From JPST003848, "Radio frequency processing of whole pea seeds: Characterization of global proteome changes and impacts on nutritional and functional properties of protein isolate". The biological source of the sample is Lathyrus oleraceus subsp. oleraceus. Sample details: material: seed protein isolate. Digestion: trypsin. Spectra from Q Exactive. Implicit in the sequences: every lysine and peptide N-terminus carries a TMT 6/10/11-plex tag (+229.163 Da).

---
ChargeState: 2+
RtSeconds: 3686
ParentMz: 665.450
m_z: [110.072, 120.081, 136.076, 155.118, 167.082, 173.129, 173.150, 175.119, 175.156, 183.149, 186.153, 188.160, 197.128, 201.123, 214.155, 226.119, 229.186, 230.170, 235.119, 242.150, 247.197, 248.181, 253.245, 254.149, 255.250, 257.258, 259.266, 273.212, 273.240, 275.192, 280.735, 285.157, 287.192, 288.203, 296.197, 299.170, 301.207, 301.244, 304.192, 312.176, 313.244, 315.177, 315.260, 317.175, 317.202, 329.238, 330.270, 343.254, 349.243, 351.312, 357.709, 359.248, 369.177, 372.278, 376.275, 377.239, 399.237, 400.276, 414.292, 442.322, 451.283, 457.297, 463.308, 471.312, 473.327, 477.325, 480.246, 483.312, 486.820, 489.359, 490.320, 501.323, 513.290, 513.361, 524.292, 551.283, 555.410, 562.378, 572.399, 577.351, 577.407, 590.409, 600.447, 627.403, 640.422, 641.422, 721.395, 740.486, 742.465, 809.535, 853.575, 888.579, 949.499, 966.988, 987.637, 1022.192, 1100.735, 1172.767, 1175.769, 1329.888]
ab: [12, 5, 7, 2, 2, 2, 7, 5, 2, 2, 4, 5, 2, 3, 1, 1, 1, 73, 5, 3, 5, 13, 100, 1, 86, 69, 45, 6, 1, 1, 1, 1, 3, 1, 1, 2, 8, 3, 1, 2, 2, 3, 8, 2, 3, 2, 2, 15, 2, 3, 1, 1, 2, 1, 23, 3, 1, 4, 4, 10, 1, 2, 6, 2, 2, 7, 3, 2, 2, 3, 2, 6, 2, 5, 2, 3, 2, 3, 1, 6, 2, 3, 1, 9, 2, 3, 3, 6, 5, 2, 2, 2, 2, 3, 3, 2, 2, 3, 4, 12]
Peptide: LVANLITK (90%)
PTMs: only the fixed ones
Chemical formula: C56[13C]8H114N12[15N]2O15
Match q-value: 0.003
Protein's organism: Pisum sativum
Measured neutral mass: 1328.885 Da
Marked peaks:
m/z 376.275: y(1)
m/z 477.325: y(2)
m/z 590.409: y(3)
m/z 888.579: y(6)
m/z 987.637: y(7)
m/z 343.254: b(1)
m/z 442.322: b(2)
m/z 513.361: b(3)
m/z 627.403: b(4)
m/z 740.486: b(5)
m/z 853.575: b(6)
m/z 359.248: y(1)-17
m/z 572.399: y(3)-18
m/z 315.260: a(1)
m/z 1329.888: precursor
m/z 230.170: cleaved tag